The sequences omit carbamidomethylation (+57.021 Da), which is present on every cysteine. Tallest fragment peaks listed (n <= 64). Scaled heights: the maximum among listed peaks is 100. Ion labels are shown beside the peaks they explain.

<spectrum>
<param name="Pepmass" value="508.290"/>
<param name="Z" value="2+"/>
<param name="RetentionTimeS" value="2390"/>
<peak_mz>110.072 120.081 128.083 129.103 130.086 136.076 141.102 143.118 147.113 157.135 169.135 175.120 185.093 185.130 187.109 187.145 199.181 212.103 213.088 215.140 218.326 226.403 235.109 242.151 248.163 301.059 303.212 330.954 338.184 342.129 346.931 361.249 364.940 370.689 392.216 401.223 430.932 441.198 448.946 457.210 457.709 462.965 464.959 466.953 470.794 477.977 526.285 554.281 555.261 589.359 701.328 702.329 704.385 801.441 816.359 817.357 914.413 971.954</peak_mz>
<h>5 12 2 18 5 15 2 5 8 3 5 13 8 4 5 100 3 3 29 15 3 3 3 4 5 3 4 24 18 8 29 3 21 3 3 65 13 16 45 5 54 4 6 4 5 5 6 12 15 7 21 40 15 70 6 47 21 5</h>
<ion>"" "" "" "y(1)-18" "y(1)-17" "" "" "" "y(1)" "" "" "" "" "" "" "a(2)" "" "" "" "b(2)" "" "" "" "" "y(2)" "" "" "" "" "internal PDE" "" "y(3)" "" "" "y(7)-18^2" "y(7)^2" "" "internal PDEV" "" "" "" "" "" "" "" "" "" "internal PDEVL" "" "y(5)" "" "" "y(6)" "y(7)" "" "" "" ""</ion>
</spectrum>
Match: TLPDEVLTK 90%
Calculated monoisotopic mass: 1014.5597 Da; Cleavages seen: 6 of 8; Measured neutral mass: 1014.565 Da

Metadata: The sample was obtained from Homo sapiens. The fragmentation method was HCD.